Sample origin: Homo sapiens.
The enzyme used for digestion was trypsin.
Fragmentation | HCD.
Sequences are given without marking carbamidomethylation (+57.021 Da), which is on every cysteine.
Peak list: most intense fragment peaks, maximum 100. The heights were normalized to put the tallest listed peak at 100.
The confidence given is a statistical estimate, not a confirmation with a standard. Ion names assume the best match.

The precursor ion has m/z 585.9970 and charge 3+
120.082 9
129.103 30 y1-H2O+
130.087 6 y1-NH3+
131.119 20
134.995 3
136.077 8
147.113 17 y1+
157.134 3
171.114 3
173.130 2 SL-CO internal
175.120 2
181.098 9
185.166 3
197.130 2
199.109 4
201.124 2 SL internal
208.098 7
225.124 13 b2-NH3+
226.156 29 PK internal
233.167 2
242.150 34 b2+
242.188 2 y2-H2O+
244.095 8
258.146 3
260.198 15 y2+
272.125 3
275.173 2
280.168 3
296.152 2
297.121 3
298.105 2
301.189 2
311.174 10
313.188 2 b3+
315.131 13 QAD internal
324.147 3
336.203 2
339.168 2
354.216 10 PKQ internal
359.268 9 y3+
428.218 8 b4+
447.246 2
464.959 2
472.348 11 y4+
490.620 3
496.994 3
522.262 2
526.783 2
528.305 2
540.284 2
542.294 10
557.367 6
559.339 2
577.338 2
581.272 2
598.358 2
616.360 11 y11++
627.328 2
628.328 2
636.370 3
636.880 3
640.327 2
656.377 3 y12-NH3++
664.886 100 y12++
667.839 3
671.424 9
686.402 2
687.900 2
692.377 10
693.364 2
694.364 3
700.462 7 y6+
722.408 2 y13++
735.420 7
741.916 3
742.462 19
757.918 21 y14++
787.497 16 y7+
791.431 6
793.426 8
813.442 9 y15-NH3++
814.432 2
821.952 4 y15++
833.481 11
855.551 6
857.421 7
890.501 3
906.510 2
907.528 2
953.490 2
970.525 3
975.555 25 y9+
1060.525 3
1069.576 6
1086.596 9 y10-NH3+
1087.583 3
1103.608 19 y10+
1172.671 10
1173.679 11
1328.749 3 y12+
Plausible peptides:
* LQADPKQGMSLDIVLK: secure
Modified residues: none; Formula: C77H134N20O24S; Calculated monoisotopic mass: 1754.9601 Da; Matched intensity: 57%; Cleavages seen: 13 of 15; Taxon: Homo sapiens